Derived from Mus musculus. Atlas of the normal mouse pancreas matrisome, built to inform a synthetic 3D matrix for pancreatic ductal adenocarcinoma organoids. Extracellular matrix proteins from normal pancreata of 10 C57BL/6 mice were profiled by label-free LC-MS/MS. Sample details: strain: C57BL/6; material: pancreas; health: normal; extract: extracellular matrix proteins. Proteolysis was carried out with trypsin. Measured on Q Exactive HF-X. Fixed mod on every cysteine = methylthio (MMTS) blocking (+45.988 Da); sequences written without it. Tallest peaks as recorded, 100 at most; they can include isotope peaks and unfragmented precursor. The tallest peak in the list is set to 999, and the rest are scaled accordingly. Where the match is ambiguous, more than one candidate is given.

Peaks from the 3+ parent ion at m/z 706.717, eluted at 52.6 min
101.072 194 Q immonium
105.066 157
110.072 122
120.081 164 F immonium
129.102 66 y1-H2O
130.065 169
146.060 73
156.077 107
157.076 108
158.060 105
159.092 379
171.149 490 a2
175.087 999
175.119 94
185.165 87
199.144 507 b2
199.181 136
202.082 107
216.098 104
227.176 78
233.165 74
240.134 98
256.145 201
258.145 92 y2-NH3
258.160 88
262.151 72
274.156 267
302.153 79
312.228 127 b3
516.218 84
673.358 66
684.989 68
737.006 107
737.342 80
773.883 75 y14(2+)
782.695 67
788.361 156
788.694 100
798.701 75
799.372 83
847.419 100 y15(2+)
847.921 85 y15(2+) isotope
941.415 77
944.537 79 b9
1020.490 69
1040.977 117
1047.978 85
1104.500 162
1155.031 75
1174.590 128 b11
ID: VVLLFSDGLDDGIEKLEQK (prob. 90%)
Mods: none; Formula: C95H156N22O32; Bonds covered: 6 of 18; Protein: Collagen alpha-6(VI) chain (Col6a6, Q8C6K9); Residues: 1297-1315; Protein's organism: Mus musculus